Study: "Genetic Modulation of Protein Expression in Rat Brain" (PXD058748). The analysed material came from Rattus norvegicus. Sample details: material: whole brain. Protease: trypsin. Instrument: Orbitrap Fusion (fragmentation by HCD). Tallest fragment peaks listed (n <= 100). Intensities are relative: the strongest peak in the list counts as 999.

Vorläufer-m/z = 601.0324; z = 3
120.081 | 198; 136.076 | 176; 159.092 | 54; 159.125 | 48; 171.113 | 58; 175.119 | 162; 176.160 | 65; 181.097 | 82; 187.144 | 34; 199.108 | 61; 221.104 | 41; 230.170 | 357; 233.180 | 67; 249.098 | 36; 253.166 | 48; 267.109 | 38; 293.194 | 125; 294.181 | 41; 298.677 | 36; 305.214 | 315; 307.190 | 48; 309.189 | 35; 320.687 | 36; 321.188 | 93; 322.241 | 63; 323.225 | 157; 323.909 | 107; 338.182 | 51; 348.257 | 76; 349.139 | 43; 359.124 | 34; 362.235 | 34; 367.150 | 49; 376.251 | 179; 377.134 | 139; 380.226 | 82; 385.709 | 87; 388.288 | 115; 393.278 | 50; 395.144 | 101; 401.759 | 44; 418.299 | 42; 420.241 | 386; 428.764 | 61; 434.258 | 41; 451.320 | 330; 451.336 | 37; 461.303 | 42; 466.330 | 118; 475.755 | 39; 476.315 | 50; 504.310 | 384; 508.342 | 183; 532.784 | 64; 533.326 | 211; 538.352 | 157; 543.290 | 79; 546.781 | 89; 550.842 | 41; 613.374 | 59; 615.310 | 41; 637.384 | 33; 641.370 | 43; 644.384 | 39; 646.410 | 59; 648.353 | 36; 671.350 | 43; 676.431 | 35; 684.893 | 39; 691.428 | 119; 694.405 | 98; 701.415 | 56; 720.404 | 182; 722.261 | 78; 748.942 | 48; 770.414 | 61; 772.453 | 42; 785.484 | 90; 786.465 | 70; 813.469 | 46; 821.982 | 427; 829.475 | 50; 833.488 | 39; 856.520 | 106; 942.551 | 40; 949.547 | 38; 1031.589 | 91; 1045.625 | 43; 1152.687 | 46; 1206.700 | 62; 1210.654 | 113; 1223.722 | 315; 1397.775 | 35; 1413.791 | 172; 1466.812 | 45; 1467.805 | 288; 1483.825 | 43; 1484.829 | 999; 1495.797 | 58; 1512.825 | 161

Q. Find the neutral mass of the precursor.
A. M = (m/z − 1.00728) × 3 = 1800.075 Da.

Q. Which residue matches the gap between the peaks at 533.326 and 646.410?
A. Observed 113.084, residue mass 113.084, matched to leucine or isoleucine (L/I).

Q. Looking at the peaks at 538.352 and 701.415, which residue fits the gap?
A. The difference is 163.063, which corresponds to tyrosine (Y), residue mass 163.063.

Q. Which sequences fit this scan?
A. (+304.21)-DIIRAVGAYSK(+304.21), near certain, 99%

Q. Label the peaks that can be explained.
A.
136.076 Imm-Y
305.214 tag ion
401.759 b4^2+
420.241 b1
428.764 b5-17^2+
451.320 y1
533.326 b2
538.352 y2
550.842 b8^2+
646.410 b3
691.428 y10^2+
701.415 y3
772.453 y4
785.484 b4-17
829.475 y5
856.520 b5-17

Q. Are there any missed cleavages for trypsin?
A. 1 altogether: after R4.

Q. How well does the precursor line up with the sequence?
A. With a calculated m/z of 601.0324, the error comes to -0.1 ppm.

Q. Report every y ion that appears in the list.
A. y1, y2, y3, y4, y5 and y10.